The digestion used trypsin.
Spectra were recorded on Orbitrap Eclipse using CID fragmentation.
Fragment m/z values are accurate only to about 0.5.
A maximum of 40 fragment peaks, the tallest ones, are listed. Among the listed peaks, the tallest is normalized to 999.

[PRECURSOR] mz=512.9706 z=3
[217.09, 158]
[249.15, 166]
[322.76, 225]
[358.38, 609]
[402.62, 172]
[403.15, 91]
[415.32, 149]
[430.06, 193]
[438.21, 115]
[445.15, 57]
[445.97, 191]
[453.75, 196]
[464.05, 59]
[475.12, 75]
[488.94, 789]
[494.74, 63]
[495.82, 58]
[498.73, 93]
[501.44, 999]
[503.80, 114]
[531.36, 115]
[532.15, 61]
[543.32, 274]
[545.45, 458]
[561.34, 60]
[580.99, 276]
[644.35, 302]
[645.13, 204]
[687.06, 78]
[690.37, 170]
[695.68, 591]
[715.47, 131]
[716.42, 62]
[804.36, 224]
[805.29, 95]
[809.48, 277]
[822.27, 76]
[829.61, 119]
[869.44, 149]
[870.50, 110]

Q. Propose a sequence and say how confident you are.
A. (tmtpro)-ILLANFLAQTE [0.99]

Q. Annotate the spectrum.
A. y2+ 249.15 | y5+ 561.34 | y7+ 822.27 | b2+ 531.36 | b3+ 644.35 | b4+ 715.47 | b4++ 358.38 | b5+ 829.61 | b5++ 415.32 | b6++ 488.94 | b7++ 545.45 | b8++ 580.99 | b10++ 695.68 | y9-H2O++ 494.74 | b4+ 13C 716.42

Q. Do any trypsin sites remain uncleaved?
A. None were missed.

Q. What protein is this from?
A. Glucose-6-phosphate isomerase (Gpi, P06745), residues 424 to 434; number of other genes with the same peptide: 1.

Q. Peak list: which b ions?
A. b2, b3, b4, b5, b6, b7, b8 and b10.